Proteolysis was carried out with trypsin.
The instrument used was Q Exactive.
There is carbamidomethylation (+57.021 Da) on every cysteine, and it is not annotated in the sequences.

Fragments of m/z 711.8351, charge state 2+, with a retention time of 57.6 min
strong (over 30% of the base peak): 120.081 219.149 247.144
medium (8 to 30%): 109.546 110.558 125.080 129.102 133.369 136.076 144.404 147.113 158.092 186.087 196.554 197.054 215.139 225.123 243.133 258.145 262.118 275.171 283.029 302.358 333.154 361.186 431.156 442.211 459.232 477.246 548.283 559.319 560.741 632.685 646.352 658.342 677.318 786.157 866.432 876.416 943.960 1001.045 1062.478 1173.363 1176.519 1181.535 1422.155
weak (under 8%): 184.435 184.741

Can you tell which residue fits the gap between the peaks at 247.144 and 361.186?
Spacing 114.042 -> asparagine (N), residue mass 114.043.

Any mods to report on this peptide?
Affirmative: oxidation on W10.

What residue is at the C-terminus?
Lysine, written K.

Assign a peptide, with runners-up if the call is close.
VFNADAQEAW(+15.99)QK
How sure: high

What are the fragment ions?
imm(F) 120.08; y1-H2O 129.10; y1 147.11; internal NA-CO 158.09; internal NA 186.09; a2 219.15; b2 247.14; y2-NH3 258.15; internal FN 262.12; y2 275.17; internal FNA 333.15; b3 361.19; y3-H2O 459.23; y3 477.25; y4 548.28; y5 677.32; y7 876.42; y9 1062.48; y10 1176.52

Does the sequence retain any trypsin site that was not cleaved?
None present.

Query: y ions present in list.
y1, y2, y3, y4, y5, y7, y9 and y10.